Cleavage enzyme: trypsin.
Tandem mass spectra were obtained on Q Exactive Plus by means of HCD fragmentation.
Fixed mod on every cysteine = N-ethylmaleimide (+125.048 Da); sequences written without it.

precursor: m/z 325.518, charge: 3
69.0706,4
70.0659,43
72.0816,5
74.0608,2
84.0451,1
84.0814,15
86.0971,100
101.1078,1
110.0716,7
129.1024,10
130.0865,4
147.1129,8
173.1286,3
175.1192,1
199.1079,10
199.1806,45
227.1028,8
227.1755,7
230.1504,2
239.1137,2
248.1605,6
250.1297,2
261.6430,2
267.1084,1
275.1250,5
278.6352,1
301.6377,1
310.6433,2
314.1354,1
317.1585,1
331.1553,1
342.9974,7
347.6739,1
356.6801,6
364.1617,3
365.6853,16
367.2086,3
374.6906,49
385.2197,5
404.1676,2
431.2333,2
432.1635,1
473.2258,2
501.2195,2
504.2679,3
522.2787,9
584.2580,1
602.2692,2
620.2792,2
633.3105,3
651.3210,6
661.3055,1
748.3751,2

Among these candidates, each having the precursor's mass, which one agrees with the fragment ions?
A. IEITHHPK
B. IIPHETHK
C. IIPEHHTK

The answer is C. Series b and y, matched ions: 3 for A, 8 for B and 11 for C.

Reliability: almost certain, 99%
Assigned peaks:
86.0971 immonium L/I
374.6906 y6++
199.1806 a2
70.0659 immonium P
365.6853 y6-H2O++
84.0814 immonium K-NH3
199.1079 PE-CO internal
129.1024 y1-H2O
522.2787 y4
147.1129 y1
227.1028 PE internal
110.0716 immonium H
227.1755 b2
651.3210 y5
248.1605 y2
275.1250 HH internal
385.2197 y3
130.0865 y1-NH3
367.2086 y3-H2O
364.1617 PEH internal
633.3105 y5-H2O
504.2679 y4-H2O
602.2692 PEHHT internal
501.2195 PEHH internal
239.1137 HT internal
250.1297 y6+++
261.6430 y4++
748.3751 y6
230.1504 y2-H2O
404.1676 EHH internal
74.0608 y1++
431.2333 y7++
101.1078 immonium K
317.1585 y5-H2O++
267.1084 EH internal
84.0451 immonium E-H2O